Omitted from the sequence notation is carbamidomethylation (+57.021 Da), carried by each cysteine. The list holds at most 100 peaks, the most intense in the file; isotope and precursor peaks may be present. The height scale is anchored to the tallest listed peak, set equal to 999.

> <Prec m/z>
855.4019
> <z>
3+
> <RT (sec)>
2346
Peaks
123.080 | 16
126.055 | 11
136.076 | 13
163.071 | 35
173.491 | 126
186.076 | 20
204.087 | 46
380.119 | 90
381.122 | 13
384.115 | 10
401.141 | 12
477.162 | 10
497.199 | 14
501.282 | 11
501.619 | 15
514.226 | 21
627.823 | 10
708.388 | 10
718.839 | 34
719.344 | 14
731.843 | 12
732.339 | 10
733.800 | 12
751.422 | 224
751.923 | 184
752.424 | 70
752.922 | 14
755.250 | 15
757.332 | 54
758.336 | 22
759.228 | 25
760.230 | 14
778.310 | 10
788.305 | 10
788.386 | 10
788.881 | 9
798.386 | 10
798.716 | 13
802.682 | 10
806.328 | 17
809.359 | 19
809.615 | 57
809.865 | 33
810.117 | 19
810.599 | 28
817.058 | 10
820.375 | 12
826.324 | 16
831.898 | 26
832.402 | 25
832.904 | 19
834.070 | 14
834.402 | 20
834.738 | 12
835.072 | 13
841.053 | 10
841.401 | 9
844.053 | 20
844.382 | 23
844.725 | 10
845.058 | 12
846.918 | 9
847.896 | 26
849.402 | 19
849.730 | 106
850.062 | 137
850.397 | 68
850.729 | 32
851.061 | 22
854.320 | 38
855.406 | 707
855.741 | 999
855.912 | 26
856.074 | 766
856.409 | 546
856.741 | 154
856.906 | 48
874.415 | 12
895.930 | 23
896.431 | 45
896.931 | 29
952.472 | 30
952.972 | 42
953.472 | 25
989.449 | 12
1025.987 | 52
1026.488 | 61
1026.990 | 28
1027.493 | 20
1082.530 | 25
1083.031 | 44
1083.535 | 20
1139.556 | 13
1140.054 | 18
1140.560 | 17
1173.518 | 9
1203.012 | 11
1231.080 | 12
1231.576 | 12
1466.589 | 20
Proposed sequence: DGNNLM[+15.9949]IQSLNADRTSLNEEEGK
Confidence: 90%
PTMs: oxidation on M6; Calculated monoisotopic mass: 2563.1820 Da; Error: +0.7 ppm; Matched intensity: 69%; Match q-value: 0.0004
Fragment assignments:
p+++ isotope	855.741
p+++ 2nd isotope	856.074
p+++	855.406
p+++ 3rd isotope	856.409
p-NH3+++ isotope	850.062
p-NH3+++	849.730
p-NH3+++ 2nd isotope	850.397
y18++ isotope	1026.488
y18++	1025.987
y16++ isotope	896.431
y19++ isotope	1083.031
y17++ isotope	952.972
p-NH3+++ 3rd isotope	850.729
y17++	952.472
y16++ 2nd isotope	896.931
y18++ 2nd isotope	1026.990
y15++	831.898
y15++ isotope	832.402
y19++	1082.530
y17++ 2nd isotope	953.472
y16++	895.930
b5	514.226
y18++ 3rd isotope	1027.493
p-CH4SO+++ isotope	834.402
y19++ 2nd isotope	1083.535
y15++ 2nd isotope	832.904
p-H2O+++	849.402
y20++ isotope	1140.054
y20++ 2nd isotope	1140.560
p-CH4SO+++	834.070
b5-NH3	497.199
y20++	1139.556
p-CH4SO+++ 3rd isotope	835.072
y13++	731.843
p-CH4SO+++ 2nd isotope	834.738
b4	401.141
y22+++	817.058
y14++	788.386
y13++ isotope	732.339
b4-NH3	384.115
y14++ isotope	788.881

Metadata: Protein digestion was performed with trypsin. MS/MS on Orbitrap Fusion, fragmentation by HCD.